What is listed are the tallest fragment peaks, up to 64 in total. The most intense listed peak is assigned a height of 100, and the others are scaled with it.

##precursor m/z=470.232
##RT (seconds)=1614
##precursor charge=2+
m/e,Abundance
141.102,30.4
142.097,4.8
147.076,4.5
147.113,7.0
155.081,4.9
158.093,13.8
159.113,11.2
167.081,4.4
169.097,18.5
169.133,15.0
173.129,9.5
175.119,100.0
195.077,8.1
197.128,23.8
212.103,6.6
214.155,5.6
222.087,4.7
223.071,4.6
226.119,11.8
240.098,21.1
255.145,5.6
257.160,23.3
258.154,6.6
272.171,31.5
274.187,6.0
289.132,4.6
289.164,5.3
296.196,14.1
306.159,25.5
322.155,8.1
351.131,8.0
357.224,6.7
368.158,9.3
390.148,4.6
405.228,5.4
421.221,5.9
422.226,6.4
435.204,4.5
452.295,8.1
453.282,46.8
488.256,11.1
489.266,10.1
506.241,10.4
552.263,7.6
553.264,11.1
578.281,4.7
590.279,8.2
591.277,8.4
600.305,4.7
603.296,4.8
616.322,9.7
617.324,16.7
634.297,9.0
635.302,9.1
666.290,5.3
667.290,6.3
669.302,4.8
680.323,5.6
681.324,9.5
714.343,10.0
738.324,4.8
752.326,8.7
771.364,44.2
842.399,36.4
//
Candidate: PAGPESEPR, 99%
Modified residues: none
Intensity explained: 37%
Cleavages seen: 5 of 8
Protein's organism: Rattus norvegicus
Marked peaks:
141.102  a2
158.093  y1-NH3
169.097  b2
175.119  y1
226.119  b3
255.145  y2-NH3
272.171  y2
714.343  y6
771.364  y7
842.399  y8

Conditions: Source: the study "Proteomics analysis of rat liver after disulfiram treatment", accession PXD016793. The sample was prepared from Rattus norvegicus. Conditions of this sample: strain: Sprague-Dawley; material: liver; treatment: none (standard diet alone); dose: 0 mg/kg body weight; medium: standard diet; time: 12 weeks. Enzyme used for proteolysis: trypsin. How were the spectra acquired? On Q Exactive, using HCD.